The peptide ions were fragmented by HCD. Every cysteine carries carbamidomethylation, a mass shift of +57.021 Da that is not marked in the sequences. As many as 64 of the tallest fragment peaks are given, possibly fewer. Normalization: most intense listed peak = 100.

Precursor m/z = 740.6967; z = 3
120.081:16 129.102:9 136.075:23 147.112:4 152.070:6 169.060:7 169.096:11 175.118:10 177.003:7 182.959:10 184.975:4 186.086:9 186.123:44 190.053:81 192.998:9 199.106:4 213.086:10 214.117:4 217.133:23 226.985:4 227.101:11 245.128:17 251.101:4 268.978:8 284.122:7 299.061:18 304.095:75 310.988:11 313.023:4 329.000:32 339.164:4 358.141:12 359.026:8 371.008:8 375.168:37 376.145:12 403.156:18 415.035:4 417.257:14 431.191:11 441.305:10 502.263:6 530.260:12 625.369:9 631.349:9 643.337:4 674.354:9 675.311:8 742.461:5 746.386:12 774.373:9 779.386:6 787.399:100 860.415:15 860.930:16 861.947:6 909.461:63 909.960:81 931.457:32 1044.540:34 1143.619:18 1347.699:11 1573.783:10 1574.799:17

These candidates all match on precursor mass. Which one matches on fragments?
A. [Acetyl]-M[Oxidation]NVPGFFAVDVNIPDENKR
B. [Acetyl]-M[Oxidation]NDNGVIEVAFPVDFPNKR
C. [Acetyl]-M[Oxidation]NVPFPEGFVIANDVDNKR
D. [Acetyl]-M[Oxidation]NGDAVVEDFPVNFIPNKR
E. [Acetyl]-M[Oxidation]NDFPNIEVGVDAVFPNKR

The answer is C.

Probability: 0.99
Labelled peaks: y14²⁺ = 787.399, b1 = 190.053, y16²⁺ iso1 = 909.960, b2 = 304.095, y16²⁺ = 909.461, internal NV-CO = 186.123, a3 = 375.168, y9 = 1044.540, y8 = 931.457, internal PF-CO = 217.133, y10 = 1143.619, y14 iso1 = 1574.799, internal PF = 245.128, y15²⁺ = 860.930, Imm-F = 120.081, y7 = 860.415, y3 = 417.257, y6 = 746.386, internal PEGFV = 530.260, y12 = 1347.699, internal FPEG = 431.191, internal PE = 227.101, y14 = 1573.783, y1 = 175.118, y5 = 631.349, internal AN = 186.086, y12²⁺ = 674.354, internal PFPEGF = 675.311, internal PEG = 284.122, internal NV = 214.117, internal PE-CO = 199.106, b3-CH4SO = 339.164